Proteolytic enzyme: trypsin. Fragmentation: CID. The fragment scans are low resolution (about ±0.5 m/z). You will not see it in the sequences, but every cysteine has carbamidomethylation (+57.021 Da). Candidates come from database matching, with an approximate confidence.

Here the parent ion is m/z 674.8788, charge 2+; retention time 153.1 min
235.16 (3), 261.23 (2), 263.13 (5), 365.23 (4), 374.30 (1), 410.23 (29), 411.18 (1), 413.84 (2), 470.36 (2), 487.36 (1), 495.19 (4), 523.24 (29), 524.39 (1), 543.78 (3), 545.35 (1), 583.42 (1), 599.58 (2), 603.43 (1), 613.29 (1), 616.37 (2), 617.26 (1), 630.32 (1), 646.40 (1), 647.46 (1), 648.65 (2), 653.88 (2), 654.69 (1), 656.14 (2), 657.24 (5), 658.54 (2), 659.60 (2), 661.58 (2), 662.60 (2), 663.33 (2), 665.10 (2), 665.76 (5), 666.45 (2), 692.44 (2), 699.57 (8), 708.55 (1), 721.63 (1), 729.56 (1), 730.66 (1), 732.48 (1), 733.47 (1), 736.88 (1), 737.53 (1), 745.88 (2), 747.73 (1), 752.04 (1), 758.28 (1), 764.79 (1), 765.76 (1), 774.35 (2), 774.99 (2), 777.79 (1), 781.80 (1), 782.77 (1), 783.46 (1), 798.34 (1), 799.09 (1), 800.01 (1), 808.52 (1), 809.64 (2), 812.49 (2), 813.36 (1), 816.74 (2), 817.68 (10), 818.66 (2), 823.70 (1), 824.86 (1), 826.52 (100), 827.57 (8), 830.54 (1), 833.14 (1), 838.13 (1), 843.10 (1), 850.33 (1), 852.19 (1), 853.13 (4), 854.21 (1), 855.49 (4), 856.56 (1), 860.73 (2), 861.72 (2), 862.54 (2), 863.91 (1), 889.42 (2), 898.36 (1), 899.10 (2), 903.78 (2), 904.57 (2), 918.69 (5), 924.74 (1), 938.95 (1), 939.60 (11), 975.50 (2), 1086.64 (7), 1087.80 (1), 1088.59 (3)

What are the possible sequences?
  DFFIPLELINK (confidence 99%)

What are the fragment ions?
235.16 a2 | 263.13 b2 | 365.23 y6^2 | 410.23 b3 | 411.18 b3 iso1 | 495.19 a4 | 523.24 b4 | 524.39 b4 iso1 | 543.78 y9^2 | 616.37 y5 | 617.26 y5 iso1 | 826.52 y7 | 827.57 y7 iso1 | 862.54 b7 | 939.60 y8 | 1086.64 y9 | 1087.80 y9 iso1 | 1088.59 b9

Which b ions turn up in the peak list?
b2, b3, b4, b7 and b9.

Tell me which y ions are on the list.
y5, y6, y7, y8 and y9.